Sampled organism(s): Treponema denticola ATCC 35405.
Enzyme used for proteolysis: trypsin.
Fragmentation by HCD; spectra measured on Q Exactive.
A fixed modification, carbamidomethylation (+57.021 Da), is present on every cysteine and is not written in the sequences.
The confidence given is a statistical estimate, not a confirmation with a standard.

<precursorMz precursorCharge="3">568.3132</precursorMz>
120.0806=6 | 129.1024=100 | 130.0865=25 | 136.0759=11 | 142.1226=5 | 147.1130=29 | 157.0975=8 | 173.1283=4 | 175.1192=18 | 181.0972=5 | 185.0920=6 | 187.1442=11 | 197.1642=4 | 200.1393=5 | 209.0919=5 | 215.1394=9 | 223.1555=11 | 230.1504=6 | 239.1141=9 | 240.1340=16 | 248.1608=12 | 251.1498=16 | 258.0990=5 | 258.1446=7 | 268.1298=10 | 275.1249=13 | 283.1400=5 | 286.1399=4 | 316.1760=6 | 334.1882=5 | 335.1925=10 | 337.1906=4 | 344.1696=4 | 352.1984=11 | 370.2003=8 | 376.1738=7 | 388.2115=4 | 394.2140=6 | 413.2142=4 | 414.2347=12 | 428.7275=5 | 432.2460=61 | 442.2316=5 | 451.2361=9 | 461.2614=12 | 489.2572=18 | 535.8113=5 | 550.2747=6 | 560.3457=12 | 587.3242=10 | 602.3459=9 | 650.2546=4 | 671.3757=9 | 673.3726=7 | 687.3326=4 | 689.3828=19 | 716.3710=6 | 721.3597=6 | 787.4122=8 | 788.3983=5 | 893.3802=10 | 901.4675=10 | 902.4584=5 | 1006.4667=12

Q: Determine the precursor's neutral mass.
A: 1701.918 Da; that is (m/z − 1.00728) times 3.

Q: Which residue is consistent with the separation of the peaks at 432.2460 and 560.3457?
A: Gap: 128.0997 | Match: lysine (K) | Residue mass: 128.0950

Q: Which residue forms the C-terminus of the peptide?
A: Lysine, written K.

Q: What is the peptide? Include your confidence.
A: ITHHLANNIEKPSTK
Assignment confidence: 0.99
Other possibilities: none found

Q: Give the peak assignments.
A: 147.11 y1, 248.16 y2, 335.19 y3, 432.25 y4, 560.35 y5, 689.38 y6, 215.14 b2, 352.20 b3, 489.26 b4, 602.35 b5, 673.37 b6, 337.19 b6²⁺, 394.21 b7²⁺, 901.47 b8, 451.24 b8²⁺, 129.10 y1-H2O, 130.09 y1-NH3, 230.15 y2-H2O, 414.23 y4-H2O, 671.38 y6-H2O, 334.19 b3-H2O, 442.23 b8-H2O²⁺, 187.14 a2, 461.26 a4, 157.10 internal PS-CO, 185.09 internal PS, 223.16 internal HL-CO, 239.11 internal TH, 240.13 internal EK-H2O, 251.15 internal HL, 258.14 internal EK, 268.13 internal PST-H2O, 275.12 internal HH, 286.14 internal PST, 376.17 internal THH, 388.21 internal HHL, 413.21 internal LANN

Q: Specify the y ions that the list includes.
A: y1, y2, y3, y4, y5 and y6.